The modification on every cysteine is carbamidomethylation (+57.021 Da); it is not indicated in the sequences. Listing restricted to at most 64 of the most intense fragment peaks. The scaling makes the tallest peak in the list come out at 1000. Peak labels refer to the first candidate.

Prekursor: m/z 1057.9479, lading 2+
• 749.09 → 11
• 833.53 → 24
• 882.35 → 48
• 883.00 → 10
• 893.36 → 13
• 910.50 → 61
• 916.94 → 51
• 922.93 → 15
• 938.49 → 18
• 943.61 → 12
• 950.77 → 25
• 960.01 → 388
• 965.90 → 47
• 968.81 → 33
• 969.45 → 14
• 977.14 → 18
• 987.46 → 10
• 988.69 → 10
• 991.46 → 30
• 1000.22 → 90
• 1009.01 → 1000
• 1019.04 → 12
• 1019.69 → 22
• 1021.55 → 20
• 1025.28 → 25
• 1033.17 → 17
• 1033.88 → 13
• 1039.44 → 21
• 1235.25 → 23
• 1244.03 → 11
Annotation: y16^2 882.35; y9 910.50; y17-98^2 916.94; y17^2 965.90; precursor-98^2 1009.01; y10-18 1021.55; y10 1039.44
Call: ALS(+79.97)AES(+79.97)EVEEPARGPGEAR (prob. 60%)

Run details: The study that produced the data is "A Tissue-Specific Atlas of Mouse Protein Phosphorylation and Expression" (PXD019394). The biological source of the sample is Mus musculus. Sample details: run type: fraction series; material: testis; extract: phosphopeptides, SCX-IMAC enrichment; fraction: 5. Digestion protease: trypsin. For these measurements the instrument was LTQ Orbitrap and fragmentation was done by CID. Low-resolution MS/MS; allow 0.5 m/z on fragment masses.